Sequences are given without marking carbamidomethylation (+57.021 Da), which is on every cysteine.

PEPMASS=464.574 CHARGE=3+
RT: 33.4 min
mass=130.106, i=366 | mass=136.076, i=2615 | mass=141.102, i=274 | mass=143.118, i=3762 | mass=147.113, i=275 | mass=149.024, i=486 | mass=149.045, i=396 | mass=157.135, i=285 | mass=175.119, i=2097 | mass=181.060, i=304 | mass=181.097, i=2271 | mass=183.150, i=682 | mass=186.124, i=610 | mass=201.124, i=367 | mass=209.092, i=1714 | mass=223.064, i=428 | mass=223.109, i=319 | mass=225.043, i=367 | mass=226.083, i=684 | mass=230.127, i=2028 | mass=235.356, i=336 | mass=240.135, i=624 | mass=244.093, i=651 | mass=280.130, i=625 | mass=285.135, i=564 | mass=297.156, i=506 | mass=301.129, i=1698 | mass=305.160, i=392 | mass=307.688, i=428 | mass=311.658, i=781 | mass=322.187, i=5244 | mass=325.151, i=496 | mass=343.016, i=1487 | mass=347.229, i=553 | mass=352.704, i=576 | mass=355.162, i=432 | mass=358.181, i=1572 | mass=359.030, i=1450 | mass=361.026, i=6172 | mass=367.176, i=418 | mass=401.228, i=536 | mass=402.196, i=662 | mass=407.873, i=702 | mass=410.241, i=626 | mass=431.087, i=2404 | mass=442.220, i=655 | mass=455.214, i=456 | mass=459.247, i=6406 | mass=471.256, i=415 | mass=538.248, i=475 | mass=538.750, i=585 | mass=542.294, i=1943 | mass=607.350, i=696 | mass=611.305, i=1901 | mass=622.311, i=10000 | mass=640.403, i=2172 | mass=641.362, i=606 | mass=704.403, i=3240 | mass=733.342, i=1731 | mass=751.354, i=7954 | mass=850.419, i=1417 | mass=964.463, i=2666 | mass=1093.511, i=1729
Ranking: {"GLKENVEYHFR": 0.99}
Chemical formula: C63H94N18O18 | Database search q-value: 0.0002 | From protein: Titin (Ttn, A2ASS6) | Location: 32080-32090 | Residues the ladder does not order: G1-L2
Peaks accounted for:
622.311: y4
751.354: y5
459.247: y3
322.187: y2
143.118: a2
964.463: y7
136.076: immonium Y
175.119: y1
230.127: y3++
542.294: b5
611.305: y9++
733.342: y5-H2O
1093.511: y8
301.129: int. YH
850.419: y6
311.658: y4++
407.873: y9+++
226.083: int. EN-H2O
442.220: y3-NH3
244.093: int. EN
410.241: b4-H2O
641.362: b6
538.750: y8-NH3++
285.135: int. HF
538.248: y8-H2O++
367.176: y5-H2O++
471.256: int. KENV
305.160: y2-NH3
141.102: b3-H2O++

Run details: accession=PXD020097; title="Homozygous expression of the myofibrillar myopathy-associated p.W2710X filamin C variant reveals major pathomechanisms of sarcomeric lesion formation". Sample source (organism): Mus musculus. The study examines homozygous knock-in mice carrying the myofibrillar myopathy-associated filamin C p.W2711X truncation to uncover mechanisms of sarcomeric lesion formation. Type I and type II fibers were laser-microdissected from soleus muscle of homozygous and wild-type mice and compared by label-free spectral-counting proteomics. Experimental condition: material: soleus muscle fiber sarcoplasm, laser-microdissected; extract: tryptic digest. Cleavage enzyme: trypsin. Which instrument? Q Exactive.